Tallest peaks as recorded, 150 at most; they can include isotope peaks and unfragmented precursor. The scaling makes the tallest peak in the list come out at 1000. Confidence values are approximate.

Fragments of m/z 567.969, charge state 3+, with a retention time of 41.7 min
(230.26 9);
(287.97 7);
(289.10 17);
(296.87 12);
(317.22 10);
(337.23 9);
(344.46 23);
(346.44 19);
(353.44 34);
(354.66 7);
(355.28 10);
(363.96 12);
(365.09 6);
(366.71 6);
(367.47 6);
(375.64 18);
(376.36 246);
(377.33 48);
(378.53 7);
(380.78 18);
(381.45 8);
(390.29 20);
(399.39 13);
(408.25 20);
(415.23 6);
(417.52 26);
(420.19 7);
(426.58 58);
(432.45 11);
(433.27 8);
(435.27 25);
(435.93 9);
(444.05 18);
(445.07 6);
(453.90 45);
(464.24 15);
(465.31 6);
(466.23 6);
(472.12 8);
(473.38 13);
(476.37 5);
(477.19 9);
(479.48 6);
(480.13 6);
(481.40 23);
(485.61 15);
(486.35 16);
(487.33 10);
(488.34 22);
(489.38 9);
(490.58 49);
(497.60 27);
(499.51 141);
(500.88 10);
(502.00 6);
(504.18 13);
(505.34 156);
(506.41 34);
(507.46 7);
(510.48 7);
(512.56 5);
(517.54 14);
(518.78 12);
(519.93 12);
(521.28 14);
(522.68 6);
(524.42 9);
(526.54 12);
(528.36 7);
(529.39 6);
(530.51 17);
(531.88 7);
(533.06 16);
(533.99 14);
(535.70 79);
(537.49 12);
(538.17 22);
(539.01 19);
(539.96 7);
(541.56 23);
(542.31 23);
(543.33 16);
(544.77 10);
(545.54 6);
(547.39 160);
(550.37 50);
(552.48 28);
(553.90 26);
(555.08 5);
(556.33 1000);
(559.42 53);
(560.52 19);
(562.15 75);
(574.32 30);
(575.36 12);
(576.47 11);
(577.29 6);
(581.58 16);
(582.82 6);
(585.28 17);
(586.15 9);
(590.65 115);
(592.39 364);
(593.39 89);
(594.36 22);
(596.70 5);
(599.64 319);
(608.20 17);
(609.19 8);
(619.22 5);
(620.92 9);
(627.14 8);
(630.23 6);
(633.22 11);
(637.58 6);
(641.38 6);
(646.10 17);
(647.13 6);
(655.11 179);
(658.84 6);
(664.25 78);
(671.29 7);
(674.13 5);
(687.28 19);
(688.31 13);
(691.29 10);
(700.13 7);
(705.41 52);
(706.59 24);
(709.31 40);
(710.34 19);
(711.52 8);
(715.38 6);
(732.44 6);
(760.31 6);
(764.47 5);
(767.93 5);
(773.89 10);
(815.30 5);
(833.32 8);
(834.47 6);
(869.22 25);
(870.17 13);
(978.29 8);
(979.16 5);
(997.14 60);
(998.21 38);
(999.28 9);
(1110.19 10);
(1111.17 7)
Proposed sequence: [TMT6plex]-SFGSTC[Carbamidomethyl]QLSEK[TMT6plex]
Match probability: 99%
Elemental formula: C67[13C]8H122N16[15N]2O24S
Theoretical neutral mass: 1700.8809 Da
Protein's organism: Homo sapiens
Stretches of unproven order: S1-T5
Peak identities: y1 (376.36) | y1 isotope (377.33) | b6++ (435.27) | b7++ (499.51) | y2 (505.34) | y2 isotope (506.41) | y3-H2O (574.32) | y3-H2O isotope (575.36) | y3 (592.39) | y3 isotope (593.39) | b9++ (599.64) | b10-H2O++ (655.11) | y4 (705.41) | y4 isotope (706.59) | b5 (709.31) | b5 isotope (710.34)

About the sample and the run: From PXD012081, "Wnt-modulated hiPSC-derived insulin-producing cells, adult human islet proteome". The sample analysed here came from Homo sapiens. Recorded for this sample: run type: fraction series; material: hiPSC-derived pancreatic endocrine cells and adult pancreatic islets (mixed in TMT pool); extract: basic pH reversed-phase peptide fraction. Protease for the digest: trypsin. Fragment spectra were generated by CID and measured on Orbitrap Fusion. Low-resolution MS/MS; allow 0.5 m/z on fragment masses.